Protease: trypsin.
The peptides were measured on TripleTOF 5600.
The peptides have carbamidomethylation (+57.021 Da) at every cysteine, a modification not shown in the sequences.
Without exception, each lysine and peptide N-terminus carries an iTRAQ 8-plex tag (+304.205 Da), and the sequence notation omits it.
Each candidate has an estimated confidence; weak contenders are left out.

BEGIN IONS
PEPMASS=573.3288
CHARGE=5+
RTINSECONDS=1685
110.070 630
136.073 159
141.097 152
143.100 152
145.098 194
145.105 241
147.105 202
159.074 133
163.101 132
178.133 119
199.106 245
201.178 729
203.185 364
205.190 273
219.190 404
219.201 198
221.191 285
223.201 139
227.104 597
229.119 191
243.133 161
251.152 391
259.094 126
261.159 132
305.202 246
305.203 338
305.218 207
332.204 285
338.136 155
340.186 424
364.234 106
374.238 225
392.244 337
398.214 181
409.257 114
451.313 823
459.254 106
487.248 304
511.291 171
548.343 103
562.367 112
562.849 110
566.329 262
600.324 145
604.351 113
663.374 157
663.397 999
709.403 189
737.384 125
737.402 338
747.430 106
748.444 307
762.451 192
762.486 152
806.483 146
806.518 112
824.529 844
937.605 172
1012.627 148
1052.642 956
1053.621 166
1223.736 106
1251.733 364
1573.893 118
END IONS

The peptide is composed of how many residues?
17 residues long.

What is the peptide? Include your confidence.
* SKLDAQPELFIHIVPDK [secure, 99%]

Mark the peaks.
  110.070 immonium H
  332.204 y3^2
  340.186 PEL internal
  364.234 IHI internal
  392.244 b1
  451.313 y1
  548.343 y2-H2O
  604.351 y13^3
  663.397 y3
  737.402 PELFIH internal
  762.451 y4
  806.483 y11^2
  806.518 b2-H2O
  824.529 b2
  1012.627 y6
  1052.642 b4
  1251.733 b6
  1573.893 b9-NH3

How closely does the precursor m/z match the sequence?
The error is -24.7 ppm, given a calculated m/z of 573.3429.